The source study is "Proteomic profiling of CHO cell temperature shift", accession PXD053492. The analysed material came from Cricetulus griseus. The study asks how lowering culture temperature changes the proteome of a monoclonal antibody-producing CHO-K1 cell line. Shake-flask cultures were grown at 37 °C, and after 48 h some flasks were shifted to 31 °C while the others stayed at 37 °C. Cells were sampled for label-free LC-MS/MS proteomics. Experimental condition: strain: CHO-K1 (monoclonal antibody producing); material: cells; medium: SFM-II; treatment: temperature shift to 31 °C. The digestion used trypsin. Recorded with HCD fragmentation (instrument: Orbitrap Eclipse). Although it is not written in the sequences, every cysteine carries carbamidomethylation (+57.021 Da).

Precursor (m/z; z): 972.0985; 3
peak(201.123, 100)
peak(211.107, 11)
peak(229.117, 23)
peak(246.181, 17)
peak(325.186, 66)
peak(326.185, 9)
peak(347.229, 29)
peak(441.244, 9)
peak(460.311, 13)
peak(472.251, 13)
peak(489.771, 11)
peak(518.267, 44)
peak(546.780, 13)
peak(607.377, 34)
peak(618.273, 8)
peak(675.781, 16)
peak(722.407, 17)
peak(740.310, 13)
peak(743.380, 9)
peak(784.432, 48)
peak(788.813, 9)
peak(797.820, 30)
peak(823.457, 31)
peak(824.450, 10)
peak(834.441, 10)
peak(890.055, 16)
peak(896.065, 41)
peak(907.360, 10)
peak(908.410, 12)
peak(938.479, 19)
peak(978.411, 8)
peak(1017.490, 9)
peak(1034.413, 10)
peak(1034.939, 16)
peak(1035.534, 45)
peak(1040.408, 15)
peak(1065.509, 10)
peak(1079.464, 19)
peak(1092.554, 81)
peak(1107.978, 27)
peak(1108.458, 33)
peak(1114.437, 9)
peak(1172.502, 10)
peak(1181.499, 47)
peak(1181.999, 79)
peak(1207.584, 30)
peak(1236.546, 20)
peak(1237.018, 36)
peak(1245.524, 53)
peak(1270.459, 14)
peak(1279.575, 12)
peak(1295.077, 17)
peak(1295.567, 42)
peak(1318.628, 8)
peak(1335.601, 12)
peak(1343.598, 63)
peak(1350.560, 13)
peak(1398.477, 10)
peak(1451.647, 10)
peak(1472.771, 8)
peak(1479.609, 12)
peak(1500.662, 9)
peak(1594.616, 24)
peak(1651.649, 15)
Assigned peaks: 201.12 = a2+, 1092.55 = y10+, 1182.00 = y20++ isotope, 325.19 = internal PVQ, 1343.60 = y23++, 1245.52 = y21++, 1181.50 = y20++, 1035.53 = y9+, 518.27 = y9++, 1295.57 = y22++ isotope, 896.07 = y23+++, 1237.02 = y21-NH3++, 607.38 = y5+, 823.46 = y7+, 1207.58 = y11+, 347.23 = y3+, 1107.98 = y19++, 229.12 = b2+, 938.48 = y8+, 246.18 = y2+, 1295.08 = y22++, 722.41 = y6+, 460.31 = y4+, 546.78 = y10++, 472.25 = internal PVQF, 211.11 = b2-H2O+, 1451.65 = y13+, 1172.50 = y20-H2O++, 1318.63 = y12-H2O+
Candidates:
  EVPVQFFDRDDDDEDGPDTDFLTVK [0.99]
Modifications: none
Elemental formula: C127H184N30O49
Precursor mass error: -3.1 ppm
Share of listed intensity explained: 67%
Backbone bonds with an ion: 16 of 24
Observed mass: 2913.274 Da
Order taken from the database: E1-V2, F7-D12, D13-E14, V24-K25